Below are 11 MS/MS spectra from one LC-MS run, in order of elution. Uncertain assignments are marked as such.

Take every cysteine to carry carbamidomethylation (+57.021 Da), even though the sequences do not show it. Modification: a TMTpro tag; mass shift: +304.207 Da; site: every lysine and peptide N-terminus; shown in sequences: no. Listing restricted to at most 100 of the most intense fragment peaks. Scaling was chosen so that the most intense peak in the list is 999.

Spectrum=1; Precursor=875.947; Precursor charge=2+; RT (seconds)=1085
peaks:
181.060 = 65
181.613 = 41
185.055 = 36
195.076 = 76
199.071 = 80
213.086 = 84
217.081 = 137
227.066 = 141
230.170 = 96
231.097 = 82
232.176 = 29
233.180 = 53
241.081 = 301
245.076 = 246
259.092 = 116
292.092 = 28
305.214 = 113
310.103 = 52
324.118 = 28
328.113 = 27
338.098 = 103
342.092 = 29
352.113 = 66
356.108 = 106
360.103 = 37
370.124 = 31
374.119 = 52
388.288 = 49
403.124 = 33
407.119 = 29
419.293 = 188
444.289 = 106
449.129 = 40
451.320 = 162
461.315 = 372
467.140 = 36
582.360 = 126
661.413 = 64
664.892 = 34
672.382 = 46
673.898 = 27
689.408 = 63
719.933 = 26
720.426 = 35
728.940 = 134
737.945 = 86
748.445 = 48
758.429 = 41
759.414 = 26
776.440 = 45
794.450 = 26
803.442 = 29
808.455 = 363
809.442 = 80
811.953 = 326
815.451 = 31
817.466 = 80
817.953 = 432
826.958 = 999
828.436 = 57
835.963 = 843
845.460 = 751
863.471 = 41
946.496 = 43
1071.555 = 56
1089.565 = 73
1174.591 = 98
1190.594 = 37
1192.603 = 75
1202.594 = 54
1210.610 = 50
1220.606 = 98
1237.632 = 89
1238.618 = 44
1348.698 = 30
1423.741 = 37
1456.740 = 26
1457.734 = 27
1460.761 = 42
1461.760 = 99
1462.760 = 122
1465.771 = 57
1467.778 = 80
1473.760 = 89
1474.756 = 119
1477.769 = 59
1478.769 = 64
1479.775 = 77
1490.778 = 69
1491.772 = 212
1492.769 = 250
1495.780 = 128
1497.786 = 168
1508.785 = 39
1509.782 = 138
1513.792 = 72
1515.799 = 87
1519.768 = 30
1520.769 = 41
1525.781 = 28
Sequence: RPMSS[+79.9663]PEMK
Probability correct: 0.99
Matched intensity: 31%
Observed mass: 1749.879 Da
What each peak is:
451.320	y1
582.360	y2
808.455	y4
461.315	b1
689.408	b3
776.440	b4
1192.603	y8-H3PO4
672.382	b3-NH3
758.429	b4-H2O
759.414	b4-NH3
845.460	b5-H3PO4
1071.555	b7-H3PO4
1202.594	b8-H3PO4
661.413	a3
748.445	a4
826.958	precursor-H3PO4(2+)
305.214	whole tag

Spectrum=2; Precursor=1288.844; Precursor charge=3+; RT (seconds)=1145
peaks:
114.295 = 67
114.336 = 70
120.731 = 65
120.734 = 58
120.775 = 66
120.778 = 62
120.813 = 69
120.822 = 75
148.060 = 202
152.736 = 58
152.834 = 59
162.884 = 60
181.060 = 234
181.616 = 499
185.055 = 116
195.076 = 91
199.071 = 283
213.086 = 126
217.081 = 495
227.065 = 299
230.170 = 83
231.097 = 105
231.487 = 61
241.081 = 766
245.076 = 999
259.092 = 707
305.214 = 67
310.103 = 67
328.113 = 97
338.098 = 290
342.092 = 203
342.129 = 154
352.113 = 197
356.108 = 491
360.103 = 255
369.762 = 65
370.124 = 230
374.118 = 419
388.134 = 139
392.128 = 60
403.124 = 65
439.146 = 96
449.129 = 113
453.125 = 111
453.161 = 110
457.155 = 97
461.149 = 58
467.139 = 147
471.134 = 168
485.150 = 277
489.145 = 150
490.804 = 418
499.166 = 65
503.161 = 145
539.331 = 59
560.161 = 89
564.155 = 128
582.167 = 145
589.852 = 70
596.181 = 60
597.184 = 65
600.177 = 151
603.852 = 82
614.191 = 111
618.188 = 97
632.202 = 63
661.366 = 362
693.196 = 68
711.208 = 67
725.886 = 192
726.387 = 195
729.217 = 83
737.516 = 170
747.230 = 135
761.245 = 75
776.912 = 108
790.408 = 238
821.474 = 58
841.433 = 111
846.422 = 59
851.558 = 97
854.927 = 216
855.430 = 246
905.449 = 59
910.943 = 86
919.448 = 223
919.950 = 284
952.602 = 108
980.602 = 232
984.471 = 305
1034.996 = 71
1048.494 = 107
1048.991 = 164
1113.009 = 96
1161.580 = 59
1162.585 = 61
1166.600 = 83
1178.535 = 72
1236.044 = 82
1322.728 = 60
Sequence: KNEPEDEEEEEEEEDEDEEEEDEDEE
Probability correct: 0.99
Matched intensity: 41%
Observed mass: 3863.510 Da
What each peak is:
148.060	y1
392.128	y3
737.516	b1
851.558	b2
980.602	b3
490.804	b3(2+)
539.331	b4(2+)
603.852	b5(2+)
661.366	b6(2+)
725.886	b7(2+)
790.408	b8(2+)
854.927	b9(2+)
919.448	b10(2+)
1048.494	b12(2+)
1113.009	b13(2+)
259.092	y2-H2O
374.118	y3-H2O
503.161	y4-H2O
618.188	y5-H2O
747.230	y6-H2O
846.422	b9-NH3(2+)
910.943	b10-NH3(2+)
952.602	a3
342.092	internal DED-H2O
342.129	internal PED
360.103	internal DED
370.124	internal EEE-H2O
388.134	internal EEE
489.145	internal EDED
305.214	whole tag
726.387	b7(2+) M+1
855.430	b9(2+) M+1
919.950	b10(2+) M+1
1048.991	b12(2+) M+1

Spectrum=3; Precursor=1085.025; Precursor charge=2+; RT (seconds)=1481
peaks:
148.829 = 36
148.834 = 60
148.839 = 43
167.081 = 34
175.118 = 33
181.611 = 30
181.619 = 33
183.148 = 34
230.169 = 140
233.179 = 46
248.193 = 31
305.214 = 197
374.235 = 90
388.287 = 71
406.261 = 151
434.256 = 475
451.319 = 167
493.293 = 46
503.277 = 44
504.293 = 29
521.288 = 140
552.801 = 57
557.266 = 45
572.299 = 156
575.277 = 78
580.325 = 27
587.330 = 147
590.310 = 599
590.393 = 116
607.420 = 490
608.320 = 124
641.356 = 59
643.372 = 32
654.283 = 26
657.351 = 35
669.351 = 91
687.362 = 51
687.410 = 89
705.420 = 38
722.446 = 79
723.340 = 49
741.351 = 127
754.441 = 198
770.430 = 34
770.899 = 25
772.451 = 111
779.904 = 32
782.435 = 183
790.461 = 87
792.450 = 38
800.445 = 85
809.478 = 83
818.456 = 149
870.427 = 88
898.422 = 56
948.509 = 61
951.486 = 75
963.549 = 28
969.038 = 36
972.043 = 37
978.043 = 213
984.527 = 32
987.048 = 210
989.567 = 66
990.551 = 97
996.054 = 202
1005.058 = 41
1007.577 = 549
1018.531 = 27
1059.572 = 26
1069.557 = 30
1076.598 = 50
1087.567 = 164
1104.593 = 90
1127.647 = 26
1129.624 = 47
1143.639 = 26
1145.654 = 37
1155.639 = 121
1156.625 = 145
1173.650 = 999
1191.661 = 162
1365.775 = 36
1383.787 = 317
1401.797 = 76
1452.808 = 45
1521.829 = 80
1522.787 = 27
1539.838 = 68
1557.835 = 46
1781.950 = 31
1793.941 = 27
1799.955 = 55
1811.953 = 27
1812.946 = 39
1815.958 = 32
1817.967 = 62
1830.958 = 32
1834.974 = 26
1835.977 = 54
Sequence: ESS[+79.9663]PIPS[+79.9663]PTSDRK
Probability correct: 0.99
Matched intensity: 51%
Observed mass: 2168.035 Da
What each peak is:
451.319	y1
607.420	y2
722.446	y3
809.478	y4
1007.577	y6
504.293	y6(2+)
434.256	b1
521.288	b2
898.422	b5
590.393	y2-NH3
705.420	y3-NH3
792.450	y4-NH3
989.567	y6-H2O
990.551	y6-NH3
1076.598	y7-H3PO4
1173.650	y8-H3PO4
587.330	y8-H3PO4(2+)
1383.787	y10-H3PO4
503.277	b2-H2O
590.310	b3-H3PO4
687.362	b4-H3PO4
800.445	b5-H3PO4
406.261	a1
493.293	a2
870.427	a5
557.266	internal PTSDR
305.214	whole tag

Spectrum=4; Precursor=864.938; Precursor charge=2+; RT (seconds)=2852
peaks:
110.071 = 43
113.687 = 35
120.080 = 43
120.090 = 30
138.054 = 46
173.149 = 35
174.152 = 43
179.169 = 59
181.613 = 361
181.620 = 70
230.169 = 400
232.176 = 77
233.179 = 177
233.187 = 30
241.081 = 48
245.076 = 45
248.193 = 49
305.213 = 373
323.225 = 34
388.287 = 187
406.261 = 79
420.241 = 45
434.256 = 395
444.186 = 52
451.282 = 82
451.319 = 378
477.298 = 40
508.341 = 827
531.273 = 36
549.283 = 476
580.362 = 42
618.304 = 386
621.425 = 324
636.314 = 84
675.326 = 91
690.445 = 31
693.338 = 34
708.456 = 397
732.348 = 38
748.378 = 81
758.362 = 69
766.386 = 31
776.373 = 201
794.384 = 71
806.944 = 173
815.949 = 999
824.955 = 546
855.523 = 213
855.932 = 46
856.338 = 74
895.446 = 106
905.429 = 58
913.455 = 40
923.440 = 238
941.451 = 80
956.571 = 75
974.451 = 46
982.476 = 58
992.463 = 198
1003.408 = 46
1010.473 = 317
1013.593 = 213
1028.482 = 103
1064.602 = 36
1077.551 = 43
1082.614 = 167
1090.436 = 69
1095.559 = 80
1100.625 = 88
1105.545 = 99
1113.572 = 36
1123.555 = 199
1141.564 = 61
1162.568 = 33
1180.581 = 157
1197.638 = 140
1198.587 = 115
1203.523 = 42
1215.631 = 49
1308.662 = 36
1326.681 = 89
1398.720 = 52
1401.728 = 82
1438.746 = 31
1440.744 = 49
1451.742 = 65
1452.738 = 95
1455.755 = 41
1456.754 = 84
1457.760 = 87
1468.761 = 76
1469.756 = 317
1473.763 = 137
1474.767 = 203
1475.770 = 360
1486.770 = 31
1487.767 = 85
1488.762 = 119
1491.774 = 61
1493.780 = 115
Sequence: EDS[+79.9663]GTFSLGK
Probability correct: 0.95
Matched intensity: 51%
Observed mass: 1727.861 Da
What each peak is:
451.319	y1
508.341	y2
621.425	y3
708.456	y4
855.523	y5
956.571	y6
1013.593	y7
1180.581	y8
434.256	b1
549.283	b2
690.445	y4-H2O
1082.614	y8-H3PO4
1197.638	y9-H3PO4
531.273	b2-H2O
618.304	b3-H3PO4
675.326	b4-H3PO4
776.373	b5-H3PO4
856.338	b5-H2O
923.440	b6-H3PO4
1003.408	b6-H2O
1010.473	b7-H3PO4
1090.436	b7-H2O
1123.555	b8-H3PO4
1203.523	b8-H2O
406.261	a1
815.949	precursor-H3PO4(2+)
855.932	precursor-H2O(2+)
120.080	F immonium
305.213	whole tag

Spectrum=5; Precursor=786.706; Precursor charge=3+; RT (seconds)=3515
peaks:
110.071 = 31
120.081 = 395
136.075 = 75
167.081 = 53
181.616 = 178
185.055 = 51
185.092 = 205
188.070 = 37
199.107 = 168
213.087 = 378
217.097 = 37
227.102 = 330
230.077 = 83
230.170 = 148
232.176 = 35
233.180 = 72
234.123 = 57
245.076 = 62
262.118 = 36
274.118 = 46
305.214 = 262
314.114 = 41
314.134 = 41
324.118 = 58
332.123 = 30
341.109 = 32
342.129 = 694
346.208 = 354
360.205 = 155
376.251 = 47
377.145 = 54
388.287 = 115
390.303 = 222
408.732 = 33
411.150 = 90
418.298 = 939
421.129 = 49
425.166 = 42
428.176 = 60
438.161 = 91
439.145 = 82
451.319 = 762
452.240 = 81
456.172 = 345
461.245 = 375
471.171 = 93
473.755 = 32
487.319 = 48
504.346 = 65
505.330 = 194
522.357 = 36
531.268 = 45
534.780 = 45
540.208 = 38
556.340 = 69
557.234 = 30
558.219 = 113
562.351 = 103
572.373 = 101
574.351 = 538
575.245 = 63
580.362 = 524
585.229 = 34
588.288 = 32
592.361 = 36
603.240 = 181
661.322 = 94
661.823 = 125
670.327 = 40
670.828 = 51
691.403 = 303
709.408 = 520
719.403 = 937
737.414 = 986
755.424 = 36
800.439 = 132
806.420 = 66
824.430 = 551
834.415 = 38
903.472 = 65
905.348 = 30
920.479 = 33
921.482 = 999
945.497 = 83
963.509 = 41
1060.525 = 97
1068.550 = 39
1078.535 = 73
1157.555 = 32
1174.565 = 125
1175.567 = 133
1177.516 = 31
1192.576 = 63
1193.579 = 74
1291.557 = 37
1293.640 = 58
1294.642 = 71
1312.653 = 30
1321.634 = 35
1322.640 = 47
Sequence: ISS[+79.9663]YPEDNFPDEEK
Probability correct: 0.98
Matched intensity: 67%
Observed mass: 2357.096 Da
What each peak is:
451.319	y1
580.362	y2
709.408	y3
824.430	y4
921.482	y5
461.245	y5(2+)
1068.550	y6
534.780	y6(2+)
418.298	b1
505.330	b2
562.351	y2-H2O
806.420	y4-H2O
903.472	y5-H2O
452.240	y5-H2O(2+)
487.319	b2-H2O
574.351	b3-H3PO4
737.414	b4-H3PO4
963.509	b6-H3PO4
1078.535	b7-H3PO4
1192.576	b8-H3PO4
390.303	a1
185.092	internal PD-CO
199.107	internal PE-CO
213.087	internal PD
227.102	internal PE
230.077	internal DN
234.123	internal NF-CO
245.076	internal ED
262.118	internal NF
324.118	internal PED-H2O
342.129	internal PED
377.145	internal DNF
456.172	internal PEDN
471.171	internal PDEE
603.240	internal PEDNF
120.081	F immonium
136.075	Y immonium
305.214	whole tag
1193.579	b8-H3PO4 M+1

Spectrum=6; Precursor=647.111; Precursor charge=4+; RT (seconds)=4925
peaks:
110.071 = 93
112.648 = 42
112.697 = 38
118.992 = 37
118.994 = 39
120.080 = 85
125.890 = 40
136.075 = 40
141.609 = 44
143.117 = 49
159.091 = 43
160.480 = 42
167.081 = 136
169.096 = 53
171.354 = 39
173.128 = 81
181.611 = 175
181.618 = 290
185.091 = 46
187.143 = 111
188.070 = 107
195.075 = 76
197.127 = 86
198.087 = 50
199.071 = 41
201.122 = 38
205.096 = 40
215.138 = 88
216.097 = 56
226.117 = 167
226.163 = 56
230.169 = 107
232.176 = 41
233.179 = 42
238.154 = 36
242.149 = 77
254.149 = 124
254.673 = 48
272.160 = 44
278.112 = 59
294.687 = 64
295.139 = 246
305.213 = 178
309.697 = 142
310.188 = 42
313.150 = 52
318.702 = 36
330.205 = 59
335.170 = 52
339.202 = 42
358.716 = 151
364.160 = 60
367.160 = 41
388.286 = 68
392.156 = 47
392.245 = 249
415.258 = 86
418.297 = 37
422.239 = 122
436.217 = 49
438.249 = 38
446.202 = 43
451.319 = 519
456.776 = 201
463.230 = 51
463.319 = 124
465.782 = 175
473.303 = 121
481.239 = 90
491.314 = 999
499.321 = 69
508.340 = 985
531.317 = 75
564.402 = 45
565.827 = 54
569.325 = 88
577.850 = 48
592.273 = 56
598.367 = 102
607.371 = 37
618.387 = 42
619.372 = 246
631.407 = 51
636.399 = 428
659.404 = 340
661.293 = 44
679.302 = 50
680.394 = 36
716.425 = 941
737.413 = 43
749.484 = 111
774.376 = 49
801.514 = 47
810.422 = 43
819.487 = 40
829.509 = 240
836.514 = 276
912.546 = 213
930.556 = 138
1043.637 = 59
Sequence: SVPAGLTLQSVS[+79.9663]PQSLQGK
Probability correct: 0.95
Other possibilities: SVPAGLTLQS[+79.9663]VSPQSLQGK (prob. 0.05)
Matched intensity: 66%
Observed mass: 2584.415 Da
What each peak is (best match):
451.319	y1
226.163	y1(2+)
508.340	y2
254.673	y2(2+)
636.399	y3
318.702	y3(2+)
749.484	y4
836.514	y5
531.317	y7(2+)
392.245	b1
491.314	b2
659.404	b4
716.425	b5
829.509	b6
930.556	b7
1043.637	b8
618.387	y3-H2O
619.372	y3-NH3
310.188	y3-NH3(2+)
819.487	y5-NH3
565.827	y8-H3PO4(2+)
473.303	b2-H2O
912.546	b7-H2O
463.319	a2
631.407	a4
801.514	a6
169.096	internal PA
173.128	internal SL-CO
187.143	internal LT-CO
197.127	internal VP
198.087	internal QS-H2O
201.122	internal SL
215.138	internal LT
216.097	internal QS
226.117	internal PQ
242.149	internal LQ
254.149	internal GLT-H2O
272.160	internal GLT
295.139	internal PQS-H2O
313.150	internal PQS
339.202	internal PAGL
305.213	whole tag

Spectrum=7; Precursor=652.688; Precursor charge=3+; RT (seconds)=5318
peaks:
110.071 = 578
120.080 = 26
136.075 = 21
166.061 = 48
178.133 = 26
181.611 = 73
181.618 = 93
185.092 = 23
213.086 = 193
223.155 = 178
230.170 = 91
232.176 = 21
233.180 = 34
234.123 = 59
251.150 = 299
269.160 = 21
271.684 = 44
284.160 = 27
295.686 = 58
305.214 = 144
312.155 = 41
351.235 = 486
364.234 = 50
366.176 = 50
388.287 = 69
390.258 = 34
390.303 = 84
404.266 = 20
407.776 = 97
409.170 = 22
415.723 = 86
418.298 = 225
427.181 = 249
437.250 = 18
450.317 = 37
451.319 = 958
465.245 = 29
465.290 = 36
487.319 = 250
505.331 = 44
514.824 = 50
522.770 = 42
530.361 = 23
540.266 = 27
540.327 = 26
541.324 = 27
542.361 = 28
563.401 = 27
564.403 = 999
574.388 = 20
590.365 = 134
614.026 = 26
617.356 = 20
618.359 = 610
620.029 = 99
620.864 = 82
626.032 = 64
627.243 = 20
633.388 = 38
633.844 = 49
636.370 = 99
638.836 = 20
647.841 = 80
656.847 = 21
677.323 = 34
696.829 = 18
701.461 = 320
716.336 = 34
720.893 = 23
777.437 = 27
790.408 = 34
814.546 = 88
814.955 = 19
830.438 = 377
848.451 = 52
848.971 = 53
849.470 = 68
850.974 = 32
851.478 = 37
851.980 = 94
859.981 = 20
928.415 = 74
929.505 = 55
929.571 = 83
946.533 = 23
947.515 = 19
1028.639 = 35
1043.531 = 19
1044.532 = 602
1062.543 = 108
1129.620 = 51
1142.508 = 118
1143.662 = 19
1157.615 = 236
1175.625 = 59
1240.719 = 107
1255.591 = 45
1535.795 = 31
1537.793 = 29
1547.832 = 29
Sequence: IS[+79.9663]MPDVDLHLK
Probability correct: 0.99
Matched intensity: 77%
Observed mass: 1955.042 Da
What each peak is:
451.319	y1
564.403	y2
701.461	y3
351.235	y3(2+)
814.546	y4
407.776	y4(2+)
929.571	y5
465.290	y5(2+)
1028.639	y6
514.824	y6(2+)
1143.662	y7
1240.719	y8
620.864	y8(2+)
418.298	b1
716.336	b3
928.415	b5
1142.508	b7
1255.591	b8
696.829	b9(2+)
720.893	y10-H3PO4(2+)
487.319	b2-H3PO4
618.359	b3-H3PO4
830.438	b5-H3PO4
929.505	b6-H3PO4
1044.532	b7-H3PO4
1157.615	b8-H3PO4
647.841	b9-H3PO4(2+)
390.303	a1
620.029	precursor-H3PO4(3+)
185.092	internal PD-CO
213.086	internal PD
223.155	internal LH-CO
251.150	internal LH
312.155	internal PDV
364.234	internal LHL
366.176	internal DLH
427.181	internal PDVD
465.245	internal VDLH
540.266	internal PDVDL
677.323	internal PDVDLH
110.071	H immonium
305.214	whole tag

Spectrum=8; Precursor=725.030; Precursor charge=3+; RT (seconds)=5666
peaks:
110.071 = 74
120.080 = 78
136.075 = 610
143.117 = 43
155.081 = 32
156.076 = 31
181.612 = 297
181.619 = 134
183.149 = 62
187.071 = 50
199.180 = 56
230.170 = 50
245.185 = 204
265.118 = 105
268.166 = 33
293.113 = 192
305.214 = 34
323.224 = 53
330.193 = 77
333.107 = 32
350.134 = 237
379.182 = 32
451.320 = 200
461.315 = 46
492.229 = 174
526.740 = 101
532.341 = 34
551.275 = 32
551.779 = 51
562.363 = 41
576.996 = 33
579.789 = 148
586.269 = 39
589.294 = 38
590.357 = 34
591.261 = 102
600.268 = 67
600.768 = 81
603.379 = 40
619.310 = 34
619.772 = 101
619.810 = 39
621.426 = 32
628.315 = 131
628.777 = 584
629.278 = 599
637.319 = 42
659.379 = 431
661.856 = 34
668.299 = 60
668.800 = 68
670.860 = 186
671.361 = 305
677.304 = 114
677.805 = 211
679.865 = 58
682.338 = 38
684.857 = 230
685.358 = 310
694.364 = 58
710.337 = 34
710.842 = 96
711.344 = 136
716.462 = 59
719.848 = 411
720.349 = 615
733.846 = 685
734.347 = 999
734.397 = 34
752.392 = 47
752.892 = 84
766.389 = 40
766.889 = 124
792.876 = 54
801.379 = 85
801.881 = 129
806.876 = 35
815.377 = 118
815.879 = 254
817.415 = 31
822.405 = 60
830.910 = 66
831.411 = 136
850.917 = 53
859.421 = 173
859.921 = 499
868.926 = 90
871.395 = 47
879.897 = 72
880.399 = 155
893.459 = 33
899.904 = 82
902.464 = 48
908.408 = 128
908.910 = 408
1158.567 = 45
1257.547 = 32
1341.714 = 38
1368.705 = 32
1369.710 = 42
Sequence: RES[+79.9663]PESEGPIYEGLIL
Probability correct: 0.99
Matched intensity: 51%
Observed mass: 2172.068 Da
What each peak is:
245.185	y2
461.315	b1
590.357	b2
379.182	b3(2+)
492.229	b5(2+)
600.268	b7(2+)
628.777	b8(2+)
677.304	b9(2+)
733.846	b10(2+)
815.377	b11(2+)
879.897	b12(2+)
908.408	b13(2+)
659.379	b3-H3PO4
330.193	b3-H3PO4(2+)
526.740	b6-H2O(2+)
551.275	b7-H3PO4(2+)
591.261	b7-H2O(2+)
1158.567	b8-H3PO4
579.789	b8-H3PO4(2+)
619.772	b8-H2O(2+)
628.315	b9-H3PO4(2+)
668.299	b9-H2O(2+)
1368.705	b10-H3PO4
684.857	b10-H3PO4(2+)
766.389	b11-H3PO4(2+)
830.910	b12-H3PO4(2+)
859.421	b13-H3PO4(2+)
562.363	a2
268.166	internal GPI
350.134	internal YEG
136.075	Y immonium
305.214	whole tag
600.768	b7(2+) M+1
629.278	b8(2+) M+1
668.800	b9-H2O(2+) M+1
685.358	b10-H3PO4(2+) M+1
734.347	b10(2+) M+1
1369.710	b10-H3PO4 M+1

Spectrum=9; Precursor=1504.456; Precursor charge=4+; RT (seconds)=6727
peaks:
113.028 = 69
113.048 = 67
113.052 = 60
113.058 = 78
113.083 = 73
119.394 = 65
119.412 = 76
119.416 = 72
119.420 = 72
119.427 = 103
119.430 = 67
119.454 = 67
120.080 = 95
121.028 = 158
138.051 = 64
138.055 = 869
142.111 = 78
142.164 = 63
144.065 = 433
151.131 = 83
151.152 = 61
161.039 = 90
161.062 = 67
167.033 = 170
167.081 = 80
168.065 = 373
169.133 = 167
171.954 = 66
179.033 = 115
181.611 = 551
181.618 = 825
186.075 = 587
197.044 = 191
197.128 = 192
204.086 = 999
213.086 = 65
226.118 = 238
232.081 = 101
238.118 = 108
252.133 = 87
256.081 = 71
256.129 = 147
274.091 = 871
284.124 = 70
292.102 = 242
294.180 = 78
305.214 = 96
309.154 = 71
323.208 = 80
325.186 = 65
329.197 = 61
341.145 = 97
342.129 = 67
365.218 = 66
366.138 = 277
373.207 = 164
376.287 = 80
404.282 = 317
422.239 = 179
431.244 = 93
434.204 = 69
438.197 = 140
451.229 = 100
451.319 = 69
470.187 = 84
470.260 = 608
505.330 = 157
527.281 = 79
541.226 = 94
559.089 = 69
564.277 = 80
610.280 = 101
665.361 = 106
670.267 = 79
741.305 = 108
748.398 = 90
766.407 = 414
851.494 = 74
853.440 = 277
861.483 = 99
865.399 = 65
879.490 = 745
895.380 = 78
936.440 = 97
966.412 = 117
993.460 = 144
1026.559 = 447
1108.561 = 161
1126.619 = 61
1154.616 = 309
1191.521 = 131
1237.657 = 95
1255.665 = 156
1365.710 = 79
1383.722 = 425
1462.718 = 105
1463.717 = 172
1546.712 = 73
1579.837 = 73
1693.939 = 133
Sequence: VSQIEHFY[+79.9663]KPDTHAQSWRCDSAIM[+15.9949]YADKVTCENNDY[+79.9663]DK
Probability correct: 0.10
Other possibilities: VS[+79.9663]QIEHFYKPDTHAQSWRCDSAIM[+15.9949]YADKVTCENNDY[+79.9663]DK (prob. 0.10); VSQIEHFYKPDTHAQSWRCDSAIM[+15.9949]Y[+79.9663]ADKVTCENNDY[+79.9663]DK (prob. 0.05)
Observed mass: 6013.795 Da
What each peak is (best match):
451.319	y1
404.282	b1
861.483	b5
376.287	a1
120.080	F immonium
305.214	whole tag

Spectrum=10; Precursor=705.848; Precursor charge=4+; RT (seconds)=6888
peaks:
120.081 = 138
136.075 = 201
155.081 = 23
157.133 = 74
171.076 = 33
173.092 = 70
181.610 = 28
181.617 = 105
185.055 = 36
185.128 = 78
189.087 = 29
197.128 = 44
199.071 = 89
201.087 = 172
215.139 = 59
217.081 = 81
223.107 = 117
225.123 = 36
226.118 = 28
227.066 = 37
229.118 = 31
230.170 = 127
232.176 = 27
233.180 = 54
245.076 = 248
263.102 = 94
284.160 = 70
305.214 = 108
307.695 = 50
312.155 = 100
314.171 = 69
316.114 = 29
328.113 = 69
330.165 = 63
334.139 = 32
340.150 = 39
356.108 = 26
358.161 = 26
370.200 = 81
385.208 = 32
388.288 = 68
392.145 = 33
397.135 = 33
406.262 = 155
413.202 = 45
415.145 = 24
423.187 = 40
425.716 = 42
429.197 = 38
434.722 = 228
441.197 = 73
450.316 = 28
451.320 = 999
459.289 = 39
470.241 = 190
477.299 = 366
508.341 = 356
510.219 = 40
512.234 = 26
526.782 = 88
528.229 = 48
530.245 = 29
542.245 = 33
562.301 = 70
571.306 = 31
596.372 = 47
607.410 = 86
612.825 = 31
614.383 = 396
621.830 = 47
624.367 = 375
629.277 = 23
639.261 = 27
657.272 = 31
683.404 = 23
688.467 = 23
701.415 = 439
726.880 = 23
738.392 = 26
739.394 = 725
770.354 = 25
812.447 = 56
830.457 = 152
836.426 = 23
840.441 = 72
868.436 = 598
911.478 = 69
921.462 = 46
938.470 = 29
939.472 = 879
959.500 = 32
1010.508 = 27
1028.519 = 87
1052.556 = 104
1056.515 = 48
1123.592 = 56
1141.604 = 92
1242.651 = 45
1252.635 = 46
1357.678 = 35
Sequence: TAFDEAIAELDTLS[+79.9663]EESYK
Probability correct: 0.99
Matched intensity: 75%
Observed mass: 2819.363 Da
What each peak is:
451.320	y1
614.383	y2
307.695	y2(2+)
701.415	y3
830.457	y4
959.500	y5
406.262	b1
477.299	b2
624.367	b3
739.394	b4
868.436	b5
939.472	b6
1052.556	b7
1123.592	b8
1252.635	b9
683.404	y3-H2O
812.447	y4-H2O
1028.519	y6-H3PO4
1141.604	y7-H3PO4
571.306	y7-H3PO4(2+)
1242.651	y8-H3PO4
621.830	y8-H3PO4(2+)
1357.678	y9-H3PO4
459.289	b2-H2O
921.462	b6-H2O
596.372	a3
840.441	a5
911.478	a6
157.133	internal AI-CO
173.092	internal EA-CO
185.128	internal AI
189.087	internal DT-CO
197.128	internal TL-H2O
199.071	internal DT-H2O
201.087	internal EA
215.139	internal TL
217.081	internal DT
227.066	internal DE-H2O
229.118	internal LD
245.076	internal DE
263.102	internal FD
312.155	internal LDT-H2O
314.171	internal EAI
316.114	internal DEA
330.165	internal LDT
334.139	internal AFD
340.150	internal ELD-H2O
358.161	internal ELD
385.208	internal EAIA
392.145	internal FDE
429.197	internal DEAI
120.081	F immonium
136.075	Y immonium
305.214	whole tag

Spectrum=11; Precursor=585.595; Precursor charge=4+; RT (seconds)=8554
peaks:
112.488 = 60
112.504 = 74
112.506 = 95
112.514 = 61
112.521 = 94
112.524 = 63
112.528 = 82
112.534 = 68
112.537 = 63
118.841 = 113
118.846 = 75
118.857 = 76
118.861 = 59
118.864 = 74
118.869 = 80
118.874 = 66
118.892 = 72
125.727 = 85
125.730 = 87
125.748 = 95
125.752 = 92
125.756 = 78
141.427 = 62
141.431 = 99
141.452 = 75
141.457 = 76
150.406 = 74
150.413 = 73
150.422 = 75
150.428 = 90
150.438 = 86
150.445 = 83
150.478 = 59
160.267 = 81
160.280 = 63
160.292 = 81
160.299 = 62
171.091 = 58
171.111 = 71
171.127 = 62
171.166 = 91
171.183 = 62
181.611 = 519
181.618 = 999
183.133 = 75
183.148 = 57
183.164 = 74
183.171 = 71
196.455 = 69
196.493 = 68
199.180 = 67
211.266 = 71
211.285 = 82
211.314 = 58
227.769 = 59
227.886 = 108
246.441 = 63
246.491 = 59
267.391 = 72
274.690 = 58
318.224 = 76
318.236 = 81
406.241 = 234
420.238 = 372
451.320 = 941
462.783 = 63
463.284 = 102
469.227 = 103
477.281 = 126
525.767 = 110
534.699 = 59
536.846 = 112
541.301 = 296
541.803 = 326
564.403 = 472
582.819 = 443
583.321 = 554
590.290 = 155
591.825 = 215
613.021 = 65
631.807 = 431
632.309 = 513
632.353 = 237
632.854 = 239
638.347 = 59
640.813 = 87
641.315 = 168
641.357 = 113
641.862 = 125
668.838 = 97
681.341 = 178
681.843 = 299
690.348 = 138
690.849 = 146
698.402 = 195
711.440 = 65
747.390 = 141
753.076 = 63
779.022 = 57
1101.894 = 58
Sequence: SALS[+79.9663]GHLETVILGLLK
Probability correct: 0.95
Matched intensity: 34%
Observed mass: 2338.351 Da
What each peak is:
451.320	y1
564.403	y2
463.284	b2
469.227	b6(2+)
525.767	b7(2+)
590.290	b8(2+)
640.813	b9(2+)
690.348	b10(2+)
420.238	b6-H3PO4(2+)
541.301	b8-H3PO4(2+)
591.825	b9-H3PO4(2+)
631.807	b9-H2O(2+)
641.357	b10-H3PO4(2+)
681.341	b10-H2O(2+)
541.803	b8-H3PO4(2+) M+1
632.309	b9-H2O(2+) M+1
641.862	b10-H3PO4(2+) M+1
690.849	b10(2+) M+1

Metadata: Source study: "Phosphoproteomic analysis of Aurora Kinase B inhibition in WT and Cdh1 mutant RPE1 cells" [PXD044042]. The sample was obtained from Homo sapiens. Conditions of this sample: strain: RPE1; material: cells; tmt mix: wild type and Cdh1 mutant, barasertib and untreated. Proteins were subjected to digestion with trypsin. Spectra were acquired by HCD fragmentation; the instrument was Orbitrap Eclipse.